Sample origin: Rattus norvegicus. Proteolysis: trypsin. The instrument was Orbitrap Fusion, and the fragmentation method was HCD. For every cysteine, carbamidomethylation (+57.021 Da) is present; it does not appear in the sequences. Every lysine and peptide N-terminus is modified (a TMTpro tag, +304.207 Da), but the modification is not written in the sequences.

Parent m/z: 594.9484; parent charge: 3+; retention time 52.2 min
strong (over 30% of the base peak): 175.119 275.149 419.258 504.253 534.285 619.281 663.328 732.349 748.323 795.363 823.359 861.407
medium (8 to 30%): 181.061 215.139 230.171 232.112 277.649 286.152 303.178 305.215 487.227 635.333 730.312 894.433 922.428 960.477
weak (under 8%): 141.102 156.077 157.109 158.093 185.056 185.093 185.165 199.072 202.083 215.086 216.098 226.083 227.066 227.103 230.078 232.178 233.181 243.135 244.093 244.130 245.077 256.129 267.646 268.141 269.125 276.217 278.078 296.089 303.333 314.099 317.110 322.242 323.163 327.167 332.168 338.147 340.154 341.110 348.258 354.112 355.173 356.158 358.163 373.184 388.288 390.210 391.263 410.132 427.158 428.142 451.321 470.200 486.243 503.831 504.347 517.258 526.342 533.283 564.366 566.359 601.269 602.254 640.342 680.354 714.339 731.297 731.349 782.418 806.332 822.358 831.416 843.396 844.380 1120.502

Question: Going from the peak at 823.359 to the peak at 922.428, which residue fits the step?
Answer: Observed difference: 99.069. Matching residue: valine (V). Residue mass: 99.068.

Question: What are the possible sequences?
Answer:
  NDECVLEDNSQR (confident)

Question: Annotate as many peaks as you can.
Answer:
- 157.109: y1-H2O
- 158.093: y1-NH3
- 175.119: y1
- 202.083: NS internal
- 215.139: LE-CO internal
- 216.098: SQ internal
- 227.066: DE-H2O internal
- 230.078: DN internal
- 243.135: LE internal
- 245.077: DE internal
- 286.152: y2-NH3
- 303.178: y2
- 305.215: cleaved tag
- 317.110: DNS internal
- 358.163: LED internal
- 373.184: y3-NH3
- 390.210: y3
- 391.263: a1
- 419.258: b1
- 486.243: y4-H2O
- 487.227: y4-NH3
- 504.253: y4
- 517.258: b2-NH3
- 534.285: b2
- 601.269: y5-H2O
- 602.254: y5-NH3
- 619.281: y5
- 635.333: a3
- 663.328: b3
- 730.312: y6-H2O
- 731.297: y6-NH3
- 748.323: y6
- 795.363: a4
- 806.332: b4-NH3
- 823.359: b4
- 843.396: y7-H2O
- 844.380: y7-NH3
- 861.407: y7
- 894.433: a5
- 922.428: b5
- 960.477: y8
- 1120.502: y9

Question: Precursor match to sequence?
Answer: Theoretical m/z 594.9464; mass error +3.3 ppm.

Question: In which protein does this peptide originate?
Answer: Microtubule-actin cross-linking factor 1 (Macf1, D3ZHV2), residues 889 to 900.